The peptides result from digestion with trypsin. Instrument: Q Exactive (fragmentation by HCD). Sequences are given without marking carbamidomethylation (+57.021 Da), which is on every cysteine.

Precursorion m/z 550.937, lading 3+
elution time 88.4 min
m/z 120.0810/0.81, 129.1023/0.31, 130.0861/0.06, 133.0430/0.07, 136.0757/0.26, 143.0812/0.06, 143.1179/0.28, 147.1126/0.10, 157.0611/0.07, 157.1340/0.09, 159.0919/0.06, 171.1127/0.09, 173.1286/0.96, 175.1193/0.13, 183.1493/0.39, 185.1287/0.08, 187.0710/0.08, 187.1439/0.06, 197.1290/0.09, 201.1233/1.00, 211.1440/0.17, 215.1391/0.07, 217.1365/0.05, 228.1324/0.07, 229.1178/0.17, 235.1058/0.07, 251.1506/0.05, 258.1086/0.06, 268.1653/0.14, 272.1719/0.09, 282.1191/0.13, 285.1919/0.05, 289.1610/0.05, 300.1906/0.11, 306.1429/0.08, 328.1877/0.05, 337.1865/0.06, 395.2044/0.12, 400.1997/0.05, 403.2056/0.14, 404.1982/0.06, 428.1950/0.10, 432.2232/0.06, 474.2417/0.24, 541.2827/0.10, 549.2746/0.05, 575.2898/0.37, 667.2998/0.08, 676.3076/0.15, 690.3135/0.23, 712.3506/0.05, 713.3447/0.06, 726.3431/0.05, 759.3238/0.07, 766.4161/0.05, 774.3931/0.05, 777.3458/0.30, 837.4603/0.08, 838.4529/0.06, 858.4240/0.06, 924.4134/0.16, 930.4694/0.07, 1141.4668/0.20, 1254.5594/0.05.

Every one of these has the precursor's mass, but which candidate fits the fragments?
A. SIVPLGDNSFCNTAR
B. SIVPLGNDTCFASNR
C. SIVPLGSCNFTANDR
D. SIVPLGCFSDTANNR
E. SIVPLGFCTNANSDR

Select D (SIVPLGCFSDTANNR). Counting the matched b and y ions gives 7 for A, 8 for B, 6 for C, 13 for D and 7 for E.

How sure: firm, 99%
Ion assignments: 120.08 = imm(F), 133.04 = imm(C(cam)), 143.12 = internal LG-CO, 171.11 = internal LG, 173.13 = a2+, 175.12 = y1+, 183.15 = internal PL-CO, 197.13 = internal VP, 201.12 = b2+, 211.14 = internal PL, 235.11 = internal FS, 268.17 = internal PLG, 289.16 = y2+, 300.19 = b3+, 403.21 = y3+, 428.20 = internal PLGC, 474.24 = y4+, 575.29 = y5+, 667.30 = y12-H2O++, 676.31 = y12++, 690.31 = y6+, 777.35 = y7+, 924.41 = y8+, 1141.47 = y10+, 1254.56 = y11+